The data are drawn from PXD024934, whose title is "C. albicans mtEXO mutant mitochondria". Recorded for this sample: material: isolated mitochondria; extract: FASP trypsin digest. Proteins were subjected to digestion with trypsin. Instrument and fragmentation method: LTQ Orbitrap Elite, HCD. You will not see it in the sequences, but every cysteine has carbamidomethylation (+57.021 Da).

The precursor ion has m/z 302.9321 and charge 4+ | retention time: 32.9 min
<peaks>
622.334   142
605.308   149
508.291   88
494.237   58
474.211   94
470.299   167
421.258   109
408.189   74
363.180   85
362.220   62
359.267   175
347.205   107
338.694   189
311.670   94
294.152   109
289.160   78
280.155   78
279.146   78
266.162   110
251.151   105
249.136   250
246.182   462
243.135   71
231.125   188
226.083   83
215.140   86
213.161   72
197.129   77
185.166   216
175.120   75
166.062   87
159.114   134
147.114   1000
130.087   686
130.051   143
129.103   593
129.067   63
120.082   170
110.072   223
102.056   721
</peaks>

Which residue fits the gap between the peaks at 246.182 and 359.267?
Observed 113.085, residue mass 113.084, matched to leucine or isoleucine (L/I).

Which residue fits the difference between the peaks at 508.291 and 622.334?
The distance between the peaks is 114.043, which fits the residue mass of asparagine (N), 114.043.

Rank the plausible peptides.
1) KHLENVEIVK 99%

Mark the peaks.
* 102.056 = immonium E
* 110.072 = immonium H
* 129.103 = y1-H2O
* 130.087 = y1-NH3
* 147.114 = y1
* 185.166 = internal IV-CO
* 213.161 = internal IV
* 215.140 = internal LE-CO
* 243.135 = internal LE
* 246.182 = y2
* 249.136 = b2-NH3
* 251.151 = internal HL
* 266.162 = b2
* 311.670 = b5 2+
* 359.267 = y3
* 362.220 = b3-NH3
* 470.299 = y4-H2O
* 494.237 = internal HLEN
* 508.291 = b4
* 605.308 = b5-NH3
* 622.334 = b5

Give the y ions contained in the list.
y1, y2 and y3.

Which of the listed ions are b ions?
b2, b4 and b5.

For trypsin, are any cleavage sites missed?
missed=1; after K1.